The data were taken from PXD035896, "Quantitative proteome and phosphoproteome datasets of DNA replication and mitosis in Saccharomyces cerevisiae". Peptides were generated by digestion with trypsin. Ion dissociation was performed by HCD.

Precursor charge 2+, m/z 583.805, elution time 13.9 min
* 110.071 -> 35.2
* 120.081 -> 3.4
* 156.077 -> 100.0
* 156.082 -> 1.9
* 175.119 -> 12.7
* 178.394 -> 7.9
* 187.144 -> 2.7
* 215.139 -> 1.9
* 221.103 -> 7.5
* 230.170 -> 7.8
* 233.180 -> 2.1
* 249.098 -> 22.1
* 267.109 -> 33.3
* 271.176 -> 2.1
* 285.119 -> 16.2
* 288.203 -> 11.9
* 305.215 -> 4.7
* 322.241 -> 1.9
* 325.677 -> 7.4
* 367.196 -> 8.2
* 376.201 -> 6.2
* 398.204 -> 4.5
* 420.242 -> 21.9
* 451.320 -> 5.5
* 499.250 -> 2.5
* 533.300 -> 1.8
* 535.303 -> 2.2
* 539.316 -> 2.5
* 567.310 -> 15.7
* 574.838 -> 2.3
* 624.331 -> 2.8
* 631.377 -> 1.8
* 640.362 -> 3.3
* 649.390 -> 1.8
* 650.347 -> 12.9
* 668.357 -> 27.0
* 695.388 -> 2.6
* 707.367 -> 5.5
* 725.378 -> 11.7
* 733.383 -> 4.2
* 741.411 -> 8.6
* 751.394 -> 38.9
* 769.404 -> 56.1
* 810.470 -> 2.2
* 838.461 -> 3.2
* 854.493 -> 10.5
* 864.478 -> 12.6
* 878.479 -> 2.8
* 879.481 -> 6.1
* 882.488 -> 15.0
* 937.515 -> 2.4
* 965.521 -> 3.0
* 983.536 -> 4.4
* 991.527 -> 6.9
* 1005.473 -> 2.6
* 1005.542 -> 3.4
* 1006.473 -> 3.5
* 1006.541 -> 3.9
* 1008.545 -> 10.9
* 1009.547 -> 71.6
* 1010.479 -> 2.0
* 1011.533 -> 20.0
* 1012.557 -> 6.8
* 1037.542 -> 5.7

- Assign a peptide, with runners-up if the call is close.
  (tmtpro)-DFTTIEH (99%)

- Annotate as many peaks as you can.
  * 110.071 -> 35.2 immonium H
* 120.081 -> 3.4 immonium F
* 156.077 -> 100.0 y1
* 156.082 -> 1.9 ?
* 175.119 -> 12.7 ?
* 178.394 -> 7.9 ?
* 187.144 -> 2.7 int. TI-CO
* 215.139 -> 1.9 int. TI
* 221.103 -> 7.5 ?
* 230.170 -> 7.8 ?
* 233.180 -> 2.1 ?
* 249.098 -> 22.1 ?
* 267.109 -> 33.3 y2-H2O
* 271.176 -> 2.1 ?
* 285.119 -> 16.2 y2
* 288.203 -> 11.9 ?
* 305.215 -> 4.7 intact tag
* 322.241 -> 1.9 ?
* 325.677 -> 7.4 ?
* 367.196 -> 8.2 ?
* 376.201 -> 6.2 ?
* 398.204 -> 4.5 y3
* 420.242 -> 21.9 b1
* 451.320 -> 5.5 ?
* 499.250 -> 2.5 y4
* 533.300 -> 1.8 ?
* 535.303 -> 2.2 ?
* 539.316 -> 2.5 a2
* 567.310 -> 15.7 b2
* 574.838 -> 2.3 ?
* 624.331 -> 2.8 ?
* 631.377 -> 1.8 ?
* 640.362 -> 3.3 a3
* 649.390 -> 1.8 ?
* 650.347 -> 12.9 b3-H2O
* 668.357 -> 27.0 b3
* 695.388 -> 2.6 ?
* 707.367 -> 5.5 ?
* 725.378 -> 11.7 ?
* 733.383 -> 4.2 ?
* 741.411 -> 8.6 a4
* 751.394 -> 38.9 b4-H2O
* 769.404 -> 56.1 b4
* 810.470 -> 2.2 ?
* 838.461 -> 3.2 ?
* 854.493 -> 10.5 a5
* 864.478 -> 12.6 b5-H2O
* 878.479 -> 2.8 ?
* 879.481 -> 6.1 ?
* 882.488 -> 15.0 b5
* 937.515 -> 2.4 ?
* 965.521 -> 3.0 ?
* 983.536 -> 4.4 a6
* 991.527 -> 6.9 ?
* 1005.473 -> 2.6 ?
* 1005.542 -> 3.4 ?
* 1006.473 -> 3.5 ?
* 1006.541 -> 3.9 ?
* 1008.545 -> 10.9 ?
* 1009.547 -> 71.6 ?
* 1010.479 -> 2.0 ?
* 1011.533 -> 20.0 b6
* 1012.557 -> 6.8 ?
* 1037.542 -> 5.7 ?

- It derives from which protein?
  Succinate dehydrogenase assembly factor 1, mitochondrial (SDH6, Q3E785), residues 52 to 58.

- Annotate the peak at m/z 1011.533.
  m/z 1011.533 is identified as b6, representing the first 6 residues (DFTTIE), charge 1+.

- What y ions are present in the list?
  y1, y2, y3 and y4.